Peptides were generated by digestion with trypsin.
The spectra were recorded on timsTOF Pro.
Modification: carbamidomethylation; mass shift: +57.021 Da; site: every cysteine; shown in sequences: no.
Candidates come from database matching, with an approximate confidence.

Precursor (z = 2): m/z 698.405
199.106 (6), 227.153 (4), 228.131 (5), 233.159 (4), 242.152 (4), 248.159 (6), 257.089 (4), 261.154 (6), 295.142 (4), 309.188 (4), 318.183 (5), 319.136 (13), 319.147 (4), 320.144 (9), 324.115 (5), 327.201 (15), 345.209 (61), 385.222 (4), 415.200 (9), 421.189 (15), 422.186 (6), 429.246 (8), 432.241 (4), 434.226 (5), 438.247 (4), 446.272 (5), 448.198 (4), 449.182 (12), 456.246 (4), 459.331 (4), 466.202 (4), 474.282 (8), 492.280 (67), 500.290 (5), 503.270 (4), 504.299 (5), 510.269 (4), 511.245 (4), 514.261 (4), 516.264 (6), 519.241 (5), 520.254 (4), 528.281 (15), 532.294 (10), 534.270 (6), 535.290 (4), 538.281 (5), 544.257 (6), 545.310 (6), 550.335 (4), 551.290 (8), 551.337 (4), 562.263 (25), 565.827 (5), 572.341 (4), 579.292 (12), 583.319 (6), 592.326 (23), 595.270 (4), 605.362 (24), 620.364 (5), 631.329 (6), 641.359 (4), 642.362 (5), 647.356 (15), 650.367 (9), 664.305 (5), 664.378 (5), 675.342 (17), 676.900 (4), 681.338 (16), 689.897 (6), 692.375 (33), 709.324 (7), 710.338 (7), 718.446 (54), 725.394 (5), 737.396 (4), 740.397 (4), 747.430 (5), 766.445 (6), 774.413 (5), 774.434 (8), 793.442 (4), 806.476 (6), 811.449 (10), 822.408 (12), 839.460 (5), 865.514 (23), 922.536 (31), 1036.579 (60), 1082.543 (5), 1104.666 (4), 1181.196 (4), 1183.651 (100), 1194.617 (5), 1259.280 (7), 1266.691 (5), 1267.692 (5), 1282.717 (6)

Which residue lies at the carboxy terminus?
K (lysine).

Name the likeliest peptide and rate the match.
IVFNGFLLFPTK, very high

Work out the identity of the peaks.
199.106 int PT, 248.159 y2+, 319.136 int FNG, 327.201 y3-H2O+, 345.209 y3+, 492.280 y4+, 514.261 b5-NH3+, 583.319 y10-H2O++, 592.326 y10++, 605.362 y5+, 718.446 y6+, 774.413 b7-NH3+, 865.514 y7+, 922.536 y8+, 1036.579 y9+, 1183.651 y10+, 1282.717 y11+

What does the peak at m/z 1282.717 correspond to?
m/z 1282.717 corresponds to y11+, i.e. the last 11 residues (VFNGFLLFPTK), charge 1+.

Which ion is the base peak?
At m/z 1183.651: y10+, corresponding to the last 10 residues (FNGFLLFPTK), charge 1+.

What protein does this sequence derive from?
Complement component 1, q subcomponent, A chain (c1qa, A0A674A1E5, Salmo trutta), residues 245 to 256.